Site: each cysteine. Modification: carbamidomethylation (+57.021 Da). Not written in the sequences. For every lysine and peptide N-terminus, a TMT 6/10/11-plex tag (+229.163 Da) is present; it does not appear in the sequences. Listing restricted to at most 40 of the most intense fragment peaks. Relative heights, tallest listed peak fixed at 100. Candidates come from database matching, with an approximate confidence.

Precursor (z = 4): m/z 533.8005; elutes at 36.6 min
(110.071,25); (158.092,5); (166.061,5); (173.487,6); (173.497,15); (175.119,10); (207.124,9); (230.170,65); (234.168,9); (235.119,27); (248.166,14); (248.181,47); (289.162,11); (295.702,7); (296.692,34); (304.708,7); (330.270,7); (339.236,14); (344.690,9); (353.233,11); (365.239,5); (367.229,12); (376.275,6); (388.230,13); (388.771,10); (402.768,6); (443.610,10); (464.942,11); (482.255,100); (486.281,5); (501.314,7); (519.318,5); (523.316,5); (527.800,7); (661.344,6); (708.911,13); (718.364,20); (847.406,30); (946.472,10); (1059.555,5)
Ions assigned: 175.12 is y1 +R | 289.16 is y3 +GG | 388.23 is y4 +V | 501.31 is y5 +L | 661.34 is y6 +C | 718.36 is y7 +G | 847.41 is y8 +E | 946.47 is y9 +V | 1059.56 is y10 +L | 708.91 is y11++ +K | 367.23 is b1 +H | 482.26 is b2 +D | 158.09 is y1-NH3 | 339.24 is a1 | 207.12 is int. PH-CO | 235.12 is int. PH | 110.07 is H immonium | 230.17 is tag ion
Peptide matches:
1. HDPHKLVEGCLVGGR	99%
Modified residues: only the fixed ones; Elemental formula: C87[13C]8H156N26[15N]2O25S; Calculated monoisotopic mass: 2131.1726 Da; Error: +0.1 ppm; Intensity explained: 61%; Cleavages seen: 12 of 14; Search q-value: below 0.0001; Observed mass: 2131.173 Da

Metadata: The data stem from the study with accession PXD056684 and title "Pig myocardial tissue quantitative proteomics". Biological source: Sus scrofa domesticus. Sample details: strain: Large White; material: myocardial tissue. Protease used: trypsin. MS instrument: Orbitrap Fusion | fragmentation: HCD.